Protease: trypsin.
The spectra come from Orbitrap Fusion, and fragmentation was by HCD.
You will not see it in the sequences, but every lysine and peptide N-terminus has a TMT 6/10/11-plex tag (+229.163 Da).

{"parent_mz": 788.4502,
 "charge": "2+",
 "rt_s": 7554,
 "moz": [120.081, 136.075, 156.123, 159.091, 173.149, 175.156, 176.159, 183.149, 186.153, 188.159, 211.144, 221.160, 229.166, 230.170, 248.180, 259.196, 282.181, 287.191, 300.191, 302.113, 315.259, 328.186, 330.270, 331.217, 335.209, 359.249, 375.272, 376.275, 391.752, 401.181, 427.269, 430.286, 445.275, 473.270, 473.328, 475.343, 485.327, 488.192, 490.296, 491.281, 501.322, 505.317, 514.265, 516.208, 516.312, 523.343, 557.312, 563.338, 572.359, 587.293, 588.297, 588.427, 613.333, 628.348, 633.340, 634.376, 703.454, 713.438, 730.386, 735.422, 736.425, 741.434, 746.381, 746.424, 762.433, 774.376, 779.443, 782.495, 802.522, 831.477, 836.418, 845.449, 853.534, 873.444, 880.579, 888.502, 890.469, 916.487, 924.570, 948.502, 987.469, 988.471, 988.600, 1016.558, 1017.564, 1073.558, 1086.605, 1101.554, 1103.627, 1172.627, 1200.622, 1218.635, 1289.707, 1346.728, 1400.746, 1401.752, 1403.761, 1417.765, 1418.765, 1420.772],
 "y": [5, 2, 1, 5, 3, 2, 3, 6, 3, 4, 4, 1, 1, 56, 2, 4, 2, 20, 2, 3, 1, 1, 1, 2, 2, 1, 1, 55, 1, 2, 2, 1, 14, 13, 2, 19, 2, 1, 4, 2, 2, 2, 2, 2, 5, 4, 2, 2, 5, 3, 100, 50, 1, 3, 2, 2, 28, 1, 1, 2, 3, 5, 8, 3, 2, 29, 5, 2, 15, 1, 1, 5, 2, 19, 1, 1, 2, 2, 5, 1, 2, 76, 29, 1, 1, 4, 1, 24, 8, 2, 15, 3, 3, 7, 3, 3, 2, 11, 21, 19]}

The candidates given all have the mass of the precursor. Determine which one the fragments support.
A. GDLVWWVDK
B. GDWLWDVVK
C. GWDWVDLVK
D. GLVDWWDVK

C
Matched b and y fragment ions: 4 for A, 8 for B, 16 for C and 6 for D.

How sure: 0.99
Matched peaks:
588.297  b3
988.471  b6
230.170  cleaved tag
376.275  y1
588.427  y3
988.600  y6
774.376  b4
703.454  y4
1101.554  b7
287.191  b1
475.343  y2
873.444  b5
802.522  y5
1200.622  b8
445.275  a2
473.270  b2
1103.627  y7
746.381  a4
159.091  imm. W
845.449  a5
779.443  prec-H2O^2+
259.196  a1
1073.558  a7
302.113  internal WD
1289.707  y8
401.181  internal DWV
1172.627  a8
516.208  internal DWVD
514.265  internal WVDL
488.192  internal WDW
359.249  y1-NH3
328.186  internal VDL
1086.605  y7-NH3